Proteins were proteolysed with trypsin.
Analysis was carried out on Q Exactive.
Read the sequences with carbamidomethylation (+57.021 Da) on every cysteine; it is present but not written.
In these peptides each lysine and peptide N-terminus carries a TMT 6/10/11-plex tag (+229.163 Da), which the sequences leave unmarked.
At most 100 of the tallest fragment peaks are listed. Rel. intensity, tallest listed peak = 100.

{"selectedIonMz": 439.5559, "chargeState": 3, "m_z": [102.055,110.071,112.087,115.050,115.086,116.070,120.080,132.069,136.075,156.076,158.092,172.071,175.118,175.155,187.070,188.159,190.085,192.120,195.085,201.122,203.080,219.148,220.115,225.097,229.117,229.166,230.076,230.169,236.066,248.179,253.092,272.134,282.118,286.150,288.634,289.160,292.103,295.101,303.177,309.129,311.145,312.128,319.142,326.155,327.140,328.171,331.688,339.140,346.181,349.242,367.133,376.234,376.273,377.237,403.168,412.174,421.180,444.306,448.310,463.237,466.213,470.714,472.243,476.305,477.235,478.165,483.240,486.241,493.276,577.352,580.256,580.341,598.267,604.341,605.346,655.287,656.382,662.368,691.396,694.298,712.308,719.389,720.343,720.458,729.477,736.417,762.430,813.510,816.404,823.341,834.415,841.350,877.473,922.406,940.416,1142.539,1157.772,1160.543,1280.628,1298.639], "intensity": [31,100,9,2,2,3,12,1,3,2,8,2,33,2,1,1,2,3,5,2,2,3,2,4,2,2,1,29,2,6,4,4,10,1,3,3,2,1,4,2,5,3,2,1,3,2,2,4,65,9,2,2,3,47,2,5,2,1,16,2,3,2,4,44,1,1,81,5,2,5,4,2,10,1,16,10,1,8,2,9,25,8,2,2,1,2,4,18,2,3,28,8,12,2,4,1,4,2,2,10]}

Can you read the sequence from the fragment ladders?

Precursor m/z 439.5559 at 3+ works out to 1315.646 Da neutral mass.

Series: y; read from: C-terminus; start: water plus a proton (19.018):
y1 175.118: +156.100 = R
y2 289.160: +114.042 = N
y3 346.181: +57.021 = G
y4 483.240: +137.059 = H
y5 598.267: +115.027 = D
y6 655.287: +57.020 = G
y7 712.308: +57.021 = G
y8 841.350: +129.042 = E
y9 940.416: +99.066 = V
Interval from the last y ion to the full peptide (MH+): 376.24 = F with the terminal +229.16

The b ions, taken from the N-terminus, build up from a proton (1.007):
b1 377.237: +376.230 = F with the terminal +229.16
b2 476.305: +99.068 = V
b3 605.346: +129.041 = E
b4 662.368: +57.022 = G
b5 719.389: +57.021 = G
b6 834.415: +115.026 = D
b? 1142.539: +308.124 = residues left unassigned
From the last b ion to the whole peptide (MH+, less water): 156.10 = R

Matched peptide: FVEGGDHGNR. Calculated mass: 1315.647 Da.

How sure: very strong, 99%
Matched peaks: 102.055: imm(E) | 110.071: imm(H) | 112.087: imm(R-NH3) | 115.050: int GG | 120.080: imm(F) | 158.092: y1-NH3+ | 172.071: int GN | 175.118: y1+ | 187.070: int EG | 195.085: int HG | 201.122: int VE-CO | 225.097: int DH-CO | 229.117: int VE | 230.076: int GGD | 230.169: whole tag | 253.092: int DH | 272.134: y2-NH3+ | 289.160: y2+ | 309.129: int HGN | 319.142: y6-H2O++ | 328.171: y3-H2O+ | 346.181: y3+ | 349.242: a1+ | 367.133: int GGDH | 377.237: b1+ | 412.174: y8-H2O++ | 421.180: y8++ | 448.310: a2+ | 466.213: y4-NH3+ | 470.714: y9++ | 476.305: b2+ | 477.235: b7-H2O++ | 483.240: y4+ | 486.241: b7++ | 577.352: a3+ | 580.256: y5-H2O+ | 598.267: y5+ | 605.346: b3+ | 655.287: y6+ | 662.368: b4+ | 691.396: a5+ | 694.298: y7-H2O+ | 712.308: y7+ | 719.389: b5+ | 816.404: b6-H2O+ | 823.341: y8-H2O+ | 834.415: b6+ | 841.350: y8+ | 922.406: y9-H2O+ | 940.416: y9+ | 1142.539: b9+